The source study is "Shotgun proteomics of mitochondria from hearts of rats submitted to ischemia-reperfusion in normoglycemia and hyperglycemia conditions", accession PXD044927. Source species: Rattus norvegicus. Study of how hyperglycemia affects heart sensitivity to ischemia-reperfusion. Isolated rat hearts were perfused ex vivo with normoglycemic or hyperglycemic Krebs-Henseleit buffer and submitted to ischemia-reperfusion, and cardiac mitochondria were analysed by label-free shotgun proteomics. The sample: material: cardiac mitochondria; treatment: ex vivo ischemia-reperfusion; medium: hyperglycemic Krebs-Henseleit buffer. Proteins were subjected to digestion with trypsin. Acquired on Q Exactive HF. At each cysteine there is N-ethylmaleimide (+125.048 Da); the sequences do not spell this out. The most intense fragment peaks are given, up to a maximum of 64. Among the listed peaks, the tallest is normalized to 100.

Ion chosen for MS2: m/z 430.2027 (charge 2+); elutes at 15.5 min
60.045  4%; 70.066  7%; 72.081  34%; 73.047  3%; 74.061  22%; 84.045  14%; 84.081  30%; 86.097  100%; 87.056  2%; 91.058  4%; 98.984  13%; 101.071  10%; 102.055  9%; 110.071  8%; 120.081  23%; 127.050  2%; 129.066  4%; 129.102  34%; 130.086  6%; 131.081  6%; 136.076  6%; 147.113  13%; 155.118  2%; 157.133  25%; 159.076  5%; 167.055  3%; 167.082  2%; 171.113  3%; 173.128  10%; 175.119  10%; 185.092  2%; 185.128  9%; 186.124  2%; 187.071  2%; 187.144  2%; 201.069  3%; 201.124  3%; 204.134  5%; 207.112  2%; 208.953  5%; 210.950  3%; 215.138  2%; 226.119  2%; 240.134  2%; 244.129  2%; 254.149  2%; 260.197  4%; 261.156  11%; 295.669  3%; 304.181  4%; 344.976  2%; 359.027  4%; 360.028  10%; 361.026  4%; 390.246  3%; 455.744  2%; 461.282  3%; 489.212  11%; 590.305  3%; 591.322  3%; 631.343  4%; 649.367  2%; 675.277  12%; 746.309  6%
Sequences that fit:
* LAGECGGK (confidence 0.99)
Monoisotopic mass: 858.3906 Da
Bonds covered: 6 of 7
Order not shown by the fragments: G3-E4
Fragment annotation:
mz,ion
147.113,y1
204.134,y2
261.156,y3
489.212,y4
675.277,y6
746.309,y7
185.128,b2
129.102,y1-H2O
130.086,y1-NH3
186.124,y2-H2O
244.129,y3-NH3
157.133,a2
84.045,imm. E-H2O
84.081,imm. K-NH3
86.097,imm. L/I
102.055,imm. E